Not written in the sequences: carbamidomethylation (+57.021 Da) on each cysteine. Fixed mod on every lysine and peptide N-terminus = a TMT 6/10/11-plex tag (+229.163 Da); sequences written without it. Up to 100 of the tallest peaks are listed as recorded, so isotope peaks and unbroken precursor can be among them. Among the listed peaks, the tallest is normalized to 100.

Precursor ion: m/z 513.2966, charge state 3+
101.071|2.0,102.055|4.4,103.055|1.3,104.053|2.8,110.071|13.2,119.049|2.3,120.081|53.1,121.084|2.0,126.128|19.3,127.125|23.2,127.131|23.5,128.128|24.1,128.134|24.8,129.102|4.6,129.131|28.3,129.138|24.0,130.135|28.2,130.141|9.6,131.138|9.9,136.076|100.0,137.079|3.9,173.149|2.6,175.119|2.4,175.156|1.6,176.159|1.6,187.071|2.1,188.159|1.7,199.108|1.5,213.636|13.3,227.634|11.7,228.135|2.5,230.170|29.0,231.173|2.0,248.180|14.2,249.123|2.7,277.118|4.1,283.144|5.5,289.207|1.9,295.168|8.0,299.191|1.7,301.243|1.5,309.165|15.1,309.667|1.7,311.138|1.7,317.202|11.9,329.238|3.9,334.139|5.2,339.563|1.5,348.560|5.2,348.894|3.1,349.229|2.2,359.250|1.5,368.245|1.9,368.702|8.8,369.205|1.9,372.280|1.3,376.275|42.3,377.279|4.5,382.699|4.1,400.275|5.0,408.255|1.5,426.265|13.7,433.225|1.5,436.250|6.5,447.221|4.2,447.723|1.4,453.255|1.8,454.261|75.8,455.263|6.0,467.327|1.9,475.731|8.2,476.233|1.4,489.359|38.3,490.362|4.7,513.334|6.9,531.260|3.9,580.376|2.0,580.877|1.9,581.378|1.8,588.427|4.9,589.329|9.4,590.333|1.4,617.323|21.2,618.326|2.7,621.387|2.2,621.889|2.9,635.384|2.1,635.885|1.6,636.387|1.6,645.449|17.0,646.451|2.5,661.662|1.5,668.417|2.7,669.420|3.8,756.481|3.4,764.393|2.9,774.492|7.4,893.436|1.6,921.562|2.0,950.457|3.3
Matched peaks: y1 +K 376.28 | y2 +L 489.36 | y3 +V 588.43 | y4 +G 645.45 | y5 +E 774.49 | y6 +F 921.56 | b1 +S 317.20 | b2 +H 454.26 | b2++ 227.63 | b3 +Y 617.32 | b3++ 309.17 | b4 +F 764.39 | b4++ 382.70 | b5 +E 893.44 | b5++ 447.22 | b6 +G 950.46 | b6++ 475.73 | y1-NH3 359.25 | y5-H2O 756.48 | b2-H2O 436.25 | a1 289.21 | a2 426.27 | a3 589.33 | int(EG) 187.07 | int(FE-CO) 249.12 | int(FE) 277.12 | int(YF-CO) 283.14 | int(YF) 311.14 | int(FEG) 334.14 | immonium E 102.06 | immonium H 110.07 | immonium F 120.08 | immonium Y 136.08 | intact tag 230.17 | reporter 126.13 | reporter 127.13 | reporter 127.13 | reporter 128.13 | reporter 128.13 | reporter 129.13 | reporter 129.14 | reporter 130.14 | reporter 130.14 | reporter 131.14 | immonium F isotope 121.08 | immonium Y isotope 137.08 | b2++ isotope 228.14 | intact tag isotope 231.17 | b3++ isotope 309.67 | y1 isotope 377.28 | b5++ isotope 447.72 | b2 isotope 455.26 | b6++ isotope 476.23 | y2 isotope 490.36 | a3 isotope 590.33 | b3 isotope 618.33 | y4 isotope 646.45
Match: SHYFEGVLK
Probability: 99%
Theoretical neutral mass: 1536.8706 Da; Error: -1.7 ppm; Matched intensity: 85%; Bond coverage: 8 of 8; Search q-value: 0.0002; Taxon: Mus musculus; Measured neutral mass: 1536.868 Da; Residues the ladder does not order: none

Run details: This one is from Mus musculus. Recorded for this sample: material: primary lung fibroblasts; tmt channels: control, hypoosmotic, hyperosmotic, low temperature, high temperature (duplicates) mixed in one run. The digest was prepared with trypsin. Measured on Q Exactive (HCD).